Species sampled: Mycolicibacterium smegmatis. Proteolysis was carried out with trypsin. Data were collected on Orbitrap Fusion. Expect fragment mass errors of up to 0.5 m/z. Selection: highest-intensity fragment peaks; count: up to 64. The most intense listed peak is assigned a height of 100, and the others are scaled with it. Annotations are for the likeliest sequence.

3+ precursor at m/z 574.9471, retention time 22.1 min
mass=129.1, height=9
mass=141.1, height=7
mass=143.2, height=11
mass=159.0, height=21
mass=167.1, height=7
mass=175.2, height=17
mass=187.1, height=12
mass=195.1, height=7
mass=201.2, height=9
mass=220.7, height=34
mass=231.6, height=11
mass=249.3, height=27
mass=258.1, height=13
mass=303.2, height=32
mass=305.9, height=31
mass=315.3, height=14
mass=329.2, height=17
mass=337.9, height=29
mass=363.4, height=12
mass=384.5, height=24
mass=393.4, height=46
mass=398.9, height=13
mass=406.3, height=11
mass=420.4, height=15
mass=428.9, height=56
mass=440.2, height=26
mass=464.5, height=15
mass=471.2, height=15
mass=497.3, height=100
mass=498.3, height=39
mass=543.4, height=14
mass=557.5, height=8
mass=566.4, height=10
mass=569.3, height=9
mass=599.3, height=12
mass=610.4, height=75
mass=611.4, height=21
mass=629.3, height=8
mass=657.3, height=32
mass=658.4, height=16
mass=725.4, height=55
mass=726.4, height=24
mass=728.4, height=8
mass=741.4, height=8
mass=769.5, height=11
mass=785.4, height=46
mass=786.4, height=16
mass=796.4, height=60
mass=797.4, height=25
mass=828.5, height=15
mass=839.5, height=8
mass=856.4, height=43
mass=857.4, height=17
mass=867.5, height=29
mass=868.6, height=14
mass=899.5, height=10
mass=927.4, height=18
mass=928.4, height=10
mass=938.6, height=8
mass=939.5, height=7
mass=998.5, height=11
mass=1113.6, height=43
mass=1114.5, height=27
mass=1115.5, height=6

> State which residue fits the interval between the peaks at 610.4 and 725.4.
The gap equals 115.0 and corresponds to aspartate (D), which has a residue mass of 115.0.

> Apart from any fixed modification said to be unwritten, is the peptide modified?
None to report.

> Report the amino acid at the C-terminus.
R, arginine.

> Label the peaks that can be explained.
175.2 (y1) | 303.2 (y3) | 440.2 (y4) | 220.7 (y4^2) | 497.3 (y5) | 249.3 (y5^2) | 610.4 (y6) | 305.9 (y6^2) | 725.4 (y7) | 363.4 (y7^2) | 796.4 (y8) | 398.9 (y8^2) | 867.5 (y9) | 938.6 (y10) | 187.1 (b2) | 315.3 (b3) | 471.2 (b4) | 657.3 (b6) | 329.2 (b6^2) | 785.4 (b7) | 393.4 (b7^2) | 856.4 (b8) | 428.9 (b8^2) | 927.4 (b9) | 464.5 (b9^2) | 998.5 (b10) | 1113.6 (b11) | 557.5 (b11^2) | 839.5 (b8-17) | 159.0 (a2) | 629.3 (a6) | 569.3 (prec-18^3) | 498.3 (y5 iso1) | 611.4 (y6 iso1) | 658.4 (b6 iso1) | 726.4 (y7 iso1) | 786.4 (b7 iso1) | 797.4 (y8 iso1) | 857.4 (b8 iso1) | 868.6 (y9 iso1) | 928.4 (b9 iso1) | 1114.5 (b11 iso1)

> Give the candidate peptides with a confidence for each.
DAQRGEQAAADIGHGAR [almost certain]

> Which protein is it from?
Oxidoreductase, short chain dehydrogenase/reductase family protein (MSMEG_6753, A0R723), residues 38 to 54.

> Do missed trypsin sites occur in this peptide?
The count is 1, after R4.